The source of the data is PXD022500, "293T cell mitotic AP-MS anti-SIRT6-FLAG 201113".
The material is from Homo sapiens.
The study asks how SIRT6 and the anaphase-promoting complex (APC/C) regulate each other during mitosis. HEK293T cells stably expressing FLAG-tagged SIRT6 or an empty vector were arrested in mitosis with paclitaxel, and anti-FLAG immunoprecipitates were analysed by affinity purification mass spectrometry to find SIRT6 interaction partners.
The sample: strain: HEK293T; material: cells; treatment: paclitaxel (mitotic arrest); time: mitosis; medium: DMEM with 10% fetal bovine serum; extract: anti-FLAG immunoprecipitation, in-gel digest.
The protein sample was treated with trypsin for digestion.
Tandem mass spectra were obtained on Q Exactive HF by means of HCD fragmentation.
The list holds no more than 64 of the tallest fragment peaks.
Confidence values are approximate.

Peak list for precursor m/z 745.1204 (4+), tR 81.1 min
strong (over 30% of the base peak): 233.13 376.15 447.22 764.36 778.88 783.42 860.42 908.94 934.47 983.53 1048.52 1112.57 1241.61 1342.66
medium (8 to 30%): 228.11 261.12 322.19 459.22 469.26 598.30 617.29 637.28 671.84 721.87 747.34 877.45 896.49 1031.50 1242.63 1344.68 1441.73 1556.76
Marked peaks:
y10 1342.66
internal PYD 376.15
y14++ 908.94
y12++ 778.88
y8 1112.57
y7 983.53
b7 764.36
y9 1241.61
internal PY-CO 233.13
b10 1048.52
y5 783.42
b9 934.47
y13++ 860.42
b6 617.29
y10++ 671.84
y4 598.30
y11 1441.73
b8 877.45
y12 1556.76
internal PY 261.12
y6 896.49
y3 469.26
internal PPYT 459.22
y2 322.19
Proposed sequence: SPPYTAFLGNLPYDVTEESIK(cam)EFFR
Confidence in the match: probable
Other possibilities: none close
Theoretical neutral mass: 2976.4545 Da
Precursor error: -0.7 ppm
Intensity explained: 87%
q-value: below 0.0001
Protein: Eukaryotic translation initiation factor 4B (EIF4B, P23588)
Position in protein: 93-117
Protein's organism: Homo sapiens